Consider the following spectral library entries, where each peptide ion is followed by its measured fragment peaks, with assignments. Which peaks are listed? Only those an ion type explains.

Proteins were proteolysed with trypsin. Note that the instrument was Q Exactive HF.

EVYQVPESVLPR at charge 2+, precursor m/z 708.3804
136.076	72	Imm-Y
175.120	11	y1
201.123	31	a2
229.119	17	b2
255.145	10	y2-NH3
272.170	14	y2
292.129	39	internal YQ
374.172	8	b3-H2O
391.195	9	internal VYQ
392.184	7	b3
413.204	6	internal VPES
571.357	14	y5
797.451	100	y7
896.514	19	y8
Est. probability: 0.99

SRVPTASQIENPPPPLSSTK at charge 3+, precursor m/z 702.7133
129.102	54	y1-H2O
130.087	15	y1-NH3
147.113	15	y1
173.129	15	internal LS-CO
197.128	18	internal VP
199.110	13	internal PT
201.123	53	internal LS
216.098	19	internal SQ
244.095	13	internal EN
343.207	22	b3
413.732	13	y8++
462.269	12	y9++
612.345	32	b6
632.358	21	y6
681.368	15	b7-H2O
699.382	21	b7
729.411	69	y7
799.443	22	a8
826.466	91	y8
827.441	100	b8
923.523	74	y9
1069.562	20	b10
1183.609	13	b11
Est. probability: 0.99